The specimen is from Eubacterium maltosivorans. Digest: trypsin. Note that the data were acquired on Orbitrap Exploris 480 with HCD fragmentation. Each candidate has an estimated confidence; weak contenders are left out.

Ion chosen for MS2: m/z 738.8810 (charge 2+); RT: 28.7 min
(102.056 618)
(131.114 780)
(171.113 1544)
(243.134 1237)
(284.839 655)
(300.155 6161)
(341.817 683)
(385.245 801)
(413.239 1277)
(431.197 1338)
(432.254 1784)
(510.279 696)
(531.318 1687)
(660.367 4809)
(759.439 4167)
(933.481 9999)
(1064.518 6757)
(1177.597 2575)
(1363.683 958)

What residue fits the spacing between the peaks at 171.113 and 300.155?
The two peaks differ by 129.042; this matches glutamate (E), residue mass 129.043.

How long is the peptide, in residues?
The peptide has 13 residues.

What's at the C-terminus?
Arginine (R)

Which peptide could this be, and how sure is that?
IGELMC(pam)VEVASVR, 0.90

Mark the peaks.
102.056: E immonium
171.113: b2
243.134: internal EL
300.155: b3
385.245: a4
413.239: b4
431.197: internal GELM
432.254: y4
531.318: y5
660.367: y6
759.439: y7
933.481: y8
1064.518: y9
1177.597: y10
1363.683: y12

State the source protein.
Acetyl-CoA synthase subunit gamma (CPZ25_018695, A0A4V1GMH0), residues 122 to 134.

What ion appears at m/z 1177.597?
m/z 1177.597 represents y10, namely the last 10 residues (LMCVEVASVR), charge 1+.